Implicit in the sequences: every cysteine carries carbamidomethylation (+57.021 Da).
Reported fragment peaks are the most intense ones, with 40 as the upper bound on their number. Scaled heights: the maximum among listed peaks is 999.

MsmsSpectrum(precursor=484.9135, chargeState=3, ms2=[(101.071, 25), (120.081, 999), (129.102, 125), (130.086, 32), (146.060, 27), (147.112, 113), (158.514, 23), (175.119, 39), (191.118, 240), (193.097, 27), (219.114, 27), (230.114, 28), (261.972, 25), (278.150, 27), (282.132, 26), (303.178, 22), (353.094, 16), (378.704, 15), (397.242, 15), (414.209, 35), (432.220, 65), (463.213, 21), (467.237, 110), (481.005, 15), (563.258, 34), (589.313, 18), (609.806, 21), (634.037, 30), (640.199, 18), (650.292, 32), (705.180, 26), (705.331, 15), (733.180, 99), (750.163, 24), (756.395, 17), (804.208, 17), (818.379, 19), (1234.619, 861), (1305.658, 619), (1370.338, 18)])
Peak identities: 120.081 -> F immonium, 1234.619 -> y11+, 1305.658 -> y12+, 191.118 -> a2+, 129.102 -> y1-H2O+, 147.112 -> y1+, 414.209 -> b8-H2O++, 130.086 -> y1-NH3+, 230.114 -> internal TQ, 219.114 -> b2+, 278.150 -> y2+, 101.071 -> Q immonium, 589.313 -> y10++
Potential peptides:
#1 FAGANDRLTTQMK	0.90
Intensity explained: 79%; Bond coverage: 5 of 12; Species: Escherichia coli; Neutral mass: 1451.719 Da

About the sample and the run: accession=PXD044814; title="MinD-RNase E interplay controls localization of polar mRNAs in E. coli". organism=Escherichia coli. Sample details: strain: chi1488 (minicell-producing); material: minicells (cell poles); extract: anti-GFP pull-down of MS2-GFP-bound RNA, on-bead tryptic digest. Proteolysis: trypsin. The data come from Q Exactive Plus. Fragments with a clear isotope pattern were recalculated as singly charged ions.